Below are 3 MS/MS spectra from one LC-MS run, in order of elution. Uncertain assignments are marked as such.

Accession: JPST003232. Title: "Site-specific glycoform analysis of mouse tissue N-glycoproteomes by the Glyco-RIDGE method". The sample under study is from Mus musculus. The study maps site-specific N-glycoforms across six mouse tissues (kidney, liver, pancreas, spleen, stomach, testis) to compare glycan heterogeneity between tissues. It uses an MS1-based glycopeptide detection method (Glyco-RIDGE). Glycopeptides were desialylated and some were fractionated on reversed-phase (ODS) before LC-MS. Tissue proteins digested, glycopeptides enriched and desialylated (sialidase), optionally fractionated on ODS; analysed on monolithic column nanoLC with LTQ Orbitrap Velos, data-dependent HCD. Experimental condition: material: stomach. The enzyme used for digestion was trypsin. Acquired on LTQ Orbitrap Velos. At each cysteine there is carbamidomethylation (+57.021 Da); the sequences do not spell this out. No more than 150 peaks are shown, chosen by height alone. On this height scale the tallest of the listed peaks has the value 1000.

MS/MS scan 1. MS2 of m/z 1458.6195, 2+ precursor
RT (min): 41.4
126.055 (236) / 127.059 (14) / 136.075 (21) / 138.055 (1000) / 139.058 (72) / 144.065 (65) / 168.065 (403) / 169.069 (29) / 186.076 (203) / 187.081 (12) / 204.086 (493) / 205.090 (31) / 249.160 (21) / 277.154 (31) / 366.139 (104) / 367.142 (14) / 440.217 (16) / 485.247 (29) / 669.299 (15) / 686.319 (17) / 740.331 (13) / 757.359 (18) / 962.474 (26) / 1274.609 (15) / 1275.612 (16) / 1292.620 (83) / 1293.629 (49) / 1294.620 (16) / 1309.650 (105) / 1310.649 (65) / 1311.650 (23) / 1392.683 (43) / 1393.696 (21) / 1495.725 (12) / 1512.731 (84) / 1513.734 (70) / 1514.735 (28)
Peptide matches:
* YLYLASNHSNK carrying about 1607 Da of N-glycan of unsettled composition: 90%
Precursor neutral mass: 2915.224 Da
Marked peaks: immonium Y 136.075; ox HexNAc fragment 138.055; ox HexNAc fragment M+1 139.058; ox HexNAc fragment 144.065; ox HexNAc-2H2O 168.065; ox HexNAc-2H2O M+1 169.069; ox HexNAc-H2O 186.076; ox HexNAc-H2O M+1 187.081; ox HexNAc 204.086; ox HexNAc M+1 205.090; a2 249.160; b2 277.154; ox HexHexNAc 366.139; ox HexHexNAc M+1 367.142; b3 440.217; y4 485.247; y6-NH3 669.299; y6 686.319; y7-NH3 740.331; y7 757.359; b8 962.474; Y0 1309.650; Y0 M+1 1310.649; Y0 M+2 1311.650; Y1 1512.731; Y1 M+1 1513.734; Y1 M+2 1514.735

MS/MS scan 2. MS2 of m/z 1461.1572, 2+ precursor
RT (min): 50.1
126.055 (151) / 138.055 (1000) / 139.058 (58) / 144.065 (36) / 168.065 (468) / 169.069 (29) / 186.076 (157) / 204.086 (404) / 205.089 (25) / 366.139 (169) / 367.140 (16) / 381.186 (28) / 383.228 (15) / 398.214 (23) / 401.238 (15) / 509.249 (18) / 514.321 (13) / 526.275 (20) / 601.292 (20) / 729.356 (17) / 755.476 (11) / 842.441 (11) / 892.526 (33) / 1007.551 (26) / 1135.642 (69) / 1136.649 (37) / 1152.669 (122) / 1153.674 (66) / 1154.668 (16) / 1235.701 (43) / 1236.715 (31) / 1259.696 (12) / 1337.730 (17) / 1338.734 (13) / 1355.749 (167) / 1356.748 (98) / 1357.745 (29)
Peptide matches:
* SITVLLGAHNK carrying about 1769 Da of N-glycan of unsettled composition: 90%
Precursor neutral mass: 2920.300 Da
Marked peaks: ox HexNAc fragment 138.055; ox HexNAc fragment M+1 139.058; ox HexNAc fragment 144.065; ox HexNAc-2H2O 168.065; ox HexNAc-2H2O M+1 169.069; ox HexNAc-H2O 186.076; ox HexNAc 204.086; ox HexNAc M+1 205.089; ox HexHexNAc 366.139; ox HexHexNAc M+1 367.140; y3-NH3 381.186; b4-H2O 383.228; y3 398.214; b4 401.238; y5-NH3 509.249; b5 514.321; y5 526.275; b8 755.476; b9 892.526; Y0 1152.669; Y0 M+1 1153.674; Y0 M+2 1154.668; Y1 1355.749; Y1 M+1 1356.748; Y1 M+2 1357.745

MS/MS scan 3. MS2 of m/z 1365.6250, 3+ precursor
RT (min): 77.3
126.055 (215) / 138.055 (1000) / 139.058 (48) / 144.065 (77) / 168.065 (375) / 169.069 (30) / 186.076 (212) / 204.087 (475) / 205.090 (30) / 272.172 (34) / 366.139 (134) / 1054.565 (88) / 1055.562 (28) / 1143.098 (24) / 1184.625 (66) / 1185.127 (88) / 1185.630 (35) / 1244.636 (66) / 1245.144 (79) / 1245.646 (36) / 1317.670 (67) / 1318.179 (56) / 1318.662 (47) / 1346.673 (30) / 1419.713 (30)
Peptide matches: not identified
Precursor neutral mass: 4093.853 Da